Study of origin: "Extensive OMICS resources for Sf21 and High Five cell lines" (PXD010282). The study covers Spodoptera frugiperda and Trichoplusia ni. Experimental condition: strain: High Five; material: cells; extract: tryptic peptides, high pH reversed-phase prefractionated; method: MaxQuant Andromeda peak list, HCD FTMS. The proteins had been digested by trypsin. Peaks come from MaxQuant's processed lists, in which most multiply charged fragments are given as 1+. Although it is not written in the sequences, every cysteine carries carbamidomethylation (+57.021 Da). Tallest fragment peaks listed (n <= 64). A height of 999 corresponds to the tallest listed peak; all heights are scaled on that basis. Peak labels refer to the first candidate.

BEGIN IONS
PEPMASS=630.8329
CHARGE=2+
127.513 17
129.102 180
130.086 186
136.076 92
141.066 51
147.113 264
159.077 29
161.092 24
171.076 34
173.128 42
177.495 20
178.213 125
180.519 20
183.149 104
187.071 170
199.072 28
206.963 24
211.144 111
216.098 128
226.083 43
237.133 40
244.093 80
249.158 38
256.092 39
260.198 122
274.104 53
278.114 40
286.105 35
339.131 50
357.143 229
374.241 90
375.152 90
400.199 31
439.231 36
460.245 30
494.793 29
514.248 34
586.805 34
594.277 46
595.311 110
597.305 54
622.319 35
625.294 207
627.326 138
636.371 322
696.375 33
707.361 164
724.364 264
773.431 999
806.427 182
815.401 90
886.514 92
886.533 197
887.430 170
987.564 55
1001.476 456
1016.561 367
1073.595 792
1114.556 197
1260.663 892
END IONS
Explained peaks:
147.113  y1
260.198  y2
374.241  y3
636.371  y5
773.431  y6
886.514  y7
987.564  y8
595.311  y10^2
187.071  b2
274.104  b3
375.152  b4
625.294  b6
724.364  b7
887.430  b8
1001.476  b9
1114.556  b10
129.102  y1-H2O
130.086  y1-NH3
586.805  y10-NH3^2
256.092  b3-H2O
357.143  b4-H2O
159.077  a2
622.319  p-NH3^2
1260.663  p
237.133  int. HV
278.114  int. YN
400.199  int. HVY
439.231  int. STLH
136.076  Y immonium
Putative peptide: ADSTLHVYNIK (0.99)
Chemical formula: C56H89N15O18
Calculated mass: 1259.6510 Da
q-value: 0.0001
Stretches of unproven order: none